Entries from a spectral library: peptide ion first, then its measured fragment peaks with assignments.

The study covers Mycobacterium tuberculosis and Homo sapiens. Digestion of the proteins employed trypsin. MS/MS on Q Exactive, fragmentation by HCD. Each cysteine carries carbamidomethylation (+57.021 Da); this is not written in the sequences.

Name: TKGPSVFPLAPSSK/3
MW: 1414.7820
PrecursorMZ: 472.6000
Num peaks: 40
103.0544 6
120.0806 100 imm(F)
129.1020 25 y1-H2O
130.0861 8 y1-NH3
136.0753 23
141.1018 6
143.0812 8
147.1124 11 y1
155.0812 6 internal GP
169.1332 6
175.1186 11
183.1485 19 internal PL-CO
185.0915 6 internal PS
185.1643 11
187.1436 6
191.0838 9
199.1799 6
207.1121 8
211.1436 13 internal PL
219.0791 6
234.1441 13 y2
321.1783 7 y3
323.1702 7
327.6136 6
341.6112 11
350.2041 15 y7²⁺
350.6168 25
377.1478 14
400.1508 48
400.2149 6 y4-H2O
418.2281 49 y4
449.6848 34
489.2655 22 y5
537.3015 6
552.3112 7 b6-H2O
570.3234 14 b6
602.3490 14 y6
627.3818 7
699.4000 27 y7
717.3918 7 b7
Match confidence: almost certain, 99%

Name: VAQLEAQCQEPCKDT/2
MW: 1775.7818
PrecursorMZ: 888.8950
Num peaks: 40
101.0710 59 imm(Q)
129.1021 23
143.1175 19 a2
171.1122 30 b2
197.1277 11
200.1026 33 internal AQ
214.1545 13 internal QL-CO
230.0946 9 internal PC-CO
242.1489 11 internal QL
243.1333 12 internal LE
258.0889 36 internal PC
289.0962 10 internal QC
289.1322 14 internal CK
299.1701 68 b3
354.1652 11
363.1878 26 y3
386.1839 38 internal PCK
412.2520 12 b4
418.1377 10 internal CQE
425.2006 9
442.2277 9 internal AQLE
501.2101 27 internal PCKD
502.4740 10
523.2166 10 y4
541.2970 10 b5
546.1969 9 internal QCQE
617.2303 8
620.2689 100 y5
623.3488 34
673.3762 9
731.2993 13 y6-H2O
789.4744 17
790.4688 24
795.3309 9 y13-NH3²⁺
1037.3948 12 y8
1038.3840 8
1236.4974 20 y10
1237.4810 10
1365.5154 14
1478.5912 14
Match confidence: almost certain, 99%